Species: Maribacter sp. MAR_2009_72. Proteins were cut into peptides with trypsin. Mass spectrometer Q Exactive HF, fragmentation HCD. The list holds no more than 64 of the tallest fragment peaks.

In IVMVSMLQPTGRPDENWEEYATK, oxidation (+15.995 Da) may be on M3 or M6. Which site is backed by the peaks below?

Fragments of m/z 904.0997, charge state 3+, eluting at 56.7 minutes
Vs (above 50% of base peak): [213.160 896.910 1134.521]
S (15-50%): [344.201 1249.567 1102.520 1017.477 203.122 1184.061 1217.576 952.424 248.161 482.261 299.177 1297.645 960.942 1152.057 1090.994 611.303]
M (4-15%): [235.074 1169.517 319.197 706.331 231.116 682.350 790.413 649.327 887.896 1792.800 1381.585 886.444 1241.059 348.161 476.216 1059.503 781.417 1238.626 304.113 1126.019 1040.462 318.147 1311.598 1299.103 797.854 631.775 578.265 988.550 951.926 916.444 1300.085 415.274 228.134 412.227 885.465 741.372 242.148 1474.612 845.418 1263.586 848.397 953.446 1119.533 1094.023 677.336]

Ion evidence (b3 at 344.201, y19++ at 1134.521 and y20++ at 1184.061) fits M6, not M3. site: M6 | peptide: IVMVSM[Oxidation]LQPTGRPDENWEEYATK.

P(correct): 99%
Annotation: int VM-CO (203.12), b2 (213.16), int VM (231.12), int SM[Oxidation] (235.07), int LQ (242.15), y2 (248.16), int MVS (318.15), y3 (319.20), b3 (344.20), int SM[Oxidation]L (348.16), int PTGR (412.23), int SM[Oxidation]LQ (476.22), y4 (482.26), y5 (611.30), b6 (677.34), b7 (790.41), y13++ (797.85), y14++ (848.40), y15-H2O++ (887.90), y15++ (896.91), y16-H2O++ (951.93), y16-NH3++ (952.42), y16++ (960.94), y17++ (1017.48), y8 (1040.46), y18++ (1090.99), y19-CH4SO++ (1102.52), y19-NH3++ (1126.02), y19++ (1134.52), y20-CH4SO++ (1152.06), y9 (1169.52), y20++ (1184.06), y21-CH4SO++ (1217.58), y21-NH3++ (1241.06), y21++ (1249.57), y22++ (1299.10), y11 (1381.59), y15 (1792.80)